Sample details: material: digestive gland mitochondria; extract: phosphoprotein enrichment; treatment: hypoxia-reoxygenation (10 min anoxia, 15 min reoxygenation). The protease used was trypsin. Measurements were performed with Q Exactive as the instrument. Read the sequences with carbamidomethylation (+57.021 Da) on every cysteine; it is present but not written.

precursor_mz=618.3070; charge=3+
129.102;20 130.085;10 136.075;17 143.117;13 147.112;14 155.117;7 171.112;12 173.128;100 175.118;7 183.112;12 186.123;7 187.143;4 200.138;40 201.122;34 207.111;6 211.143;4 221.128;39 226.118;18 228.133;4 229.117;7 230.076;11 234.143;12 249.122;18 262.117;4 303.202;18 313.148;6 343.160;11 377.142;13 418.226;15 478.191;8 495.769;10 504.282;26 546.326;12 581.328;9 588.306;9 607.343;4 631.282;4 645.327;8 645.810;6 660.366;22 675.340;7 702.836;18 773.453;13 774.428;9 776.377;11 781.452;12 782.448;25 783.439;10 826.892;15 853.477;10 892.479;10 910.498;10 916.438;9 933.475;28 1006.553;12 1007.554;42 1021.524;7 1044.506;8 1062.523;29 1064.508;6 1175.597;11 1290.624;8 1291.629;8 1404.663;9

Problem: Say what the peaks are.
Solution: y1 = 147.112; y3 = 303.202; y4 = 418.226; y5 = 546.326; y6 = 660.366; y7 = 773.453; y8 = 933.475; y9 = 1062.523; y10 = 1175.597; y10++ = 588.306; y11 = 1290.624; y11++ = 645.810; y12 = 1404.663; y12++ = 702.836; y13++ = 776.377; y14++ = 826.892; b2 = 201.122; y1-H2O = 129.102; y1-NH3 = 130.085; y8-NH3 = 916.438; y9-H2O = 1044.506; b2-H2O = 183.112; a2 = 173.128; internal LN-CO = 200.138; internal TF-CO = 221.128; internal LN = 228.133; internal DL = 229.117; internal ND = 230.076; internal TF = 249.122; internal FN = 262.117; internal NDL = 343.160; internal FND = 377.142; internal TFND = 478.191; y11 isotope = 1291.629

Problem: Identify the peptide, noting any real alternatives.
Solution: SLTFNDLECLNKDGVK - 0.99

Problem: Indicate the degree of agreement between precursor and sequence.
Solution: From the calculated m/z, 618.3085, an error of -2.4 ppm follows.

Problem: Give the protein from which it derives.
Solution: Band 7 domain-containing protein (MEDL_3242, A0A8S3PZF0), residues 75 to 90.

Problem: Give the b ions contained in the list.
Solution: b2.

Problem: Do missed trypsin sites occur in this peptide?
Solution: Missed after K12; count 1.